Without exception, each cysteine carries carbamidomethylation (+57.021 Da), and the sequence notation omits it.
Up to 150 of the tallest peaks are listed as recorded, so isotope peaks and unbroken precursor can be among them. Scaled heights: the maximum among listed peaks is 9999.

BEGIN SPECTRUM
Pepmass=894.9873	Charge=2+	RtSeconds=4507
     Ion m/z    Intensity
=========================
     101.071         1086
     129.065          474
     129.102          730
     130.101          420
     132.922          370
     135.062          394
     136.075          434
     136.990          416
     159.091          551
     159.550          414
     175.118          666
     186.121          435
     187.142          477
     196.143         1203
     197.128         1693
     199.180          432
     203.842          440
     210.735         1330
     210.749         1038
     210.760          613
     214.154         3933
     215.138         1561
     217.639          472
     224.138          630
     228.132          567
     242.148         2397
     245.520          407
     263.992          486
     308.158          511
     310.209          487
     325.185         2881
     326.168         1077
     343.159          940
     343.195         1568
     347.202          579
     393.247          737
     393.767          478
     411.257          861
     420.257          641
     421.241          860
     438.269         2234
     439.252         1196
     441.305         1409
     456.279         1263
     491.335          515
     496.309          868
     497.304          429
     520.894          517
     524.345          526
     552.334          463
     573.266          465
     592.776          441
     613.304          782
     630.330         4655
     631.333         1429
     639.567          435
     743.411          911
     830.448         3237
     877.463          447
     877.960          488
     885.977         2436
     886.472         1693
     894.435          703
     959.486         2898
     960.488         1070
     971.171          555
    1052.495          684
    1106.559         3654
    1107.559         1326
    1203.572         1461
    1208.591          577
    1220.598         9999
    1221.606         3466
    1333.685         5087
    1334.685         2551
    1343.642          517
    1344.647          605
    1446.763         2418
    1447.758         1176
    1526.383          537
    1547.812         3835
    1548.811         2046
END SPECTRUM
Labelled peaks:
y10	1220.598
y11	1333.685
y5	630.330
a2	214.154
y13	1547.812
y9	1106.559
y10+i	1221.606
y7	830.448
y8	959.486
b3-H2O	325.185
y11+i	1334.685
p-H2O²⁺	885.977
y12	1446.763
b2	242.148
b4-H2O	438.269
y13+i	1548.811
int IT-H2O	197.128
p-H2O²⁺+i	886.472
b3	343.195
int IT	215.138
y10-NH3	1203.572
y5+i	631.333
int ITLI	441.305
y9+i	1107.559
b4	456.279
b4-NH3	439.252
y12+i	1447.758
a1	101.071
b3-NH3	326.168
y8+i	960.488
y6	743.411
y5-NH3	613.304
y1	175.118
b2-H2O	224.138
y3	347.202
int IN	228.132
imm(W)	159.091
int IT-CO	187.142
b5-NH3	552.334
First choice: QITLINFESLPWATR
Estimated confidence: secure, 99%
Lower-ranked matches: n/a
Mods: none
Elemental formula: C83H129N21O23
Calculated mass: 1787.9570 Da
Precursor mass error: +1.7 ppm
Matched intensity: 76%
Bond coverage: 11 of 14
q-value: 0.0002
Observed mass: 1787.960 Da

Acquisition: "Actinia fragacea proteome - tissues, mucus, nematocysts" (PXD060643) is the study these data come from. The origin of the sample is Actinia fragacea. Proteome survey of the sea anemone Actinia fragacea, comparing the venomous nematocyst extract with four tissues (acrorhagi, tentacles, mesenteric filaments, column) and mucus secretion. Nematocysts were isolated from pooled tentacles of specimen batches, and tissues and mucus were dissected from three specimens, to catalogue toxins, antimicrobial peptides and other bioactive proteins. Experimental condition: extract: SDT buffer protein extract, trypsin digest. Enzyme: trypsin. Note that the instrument was Q Exactive HF.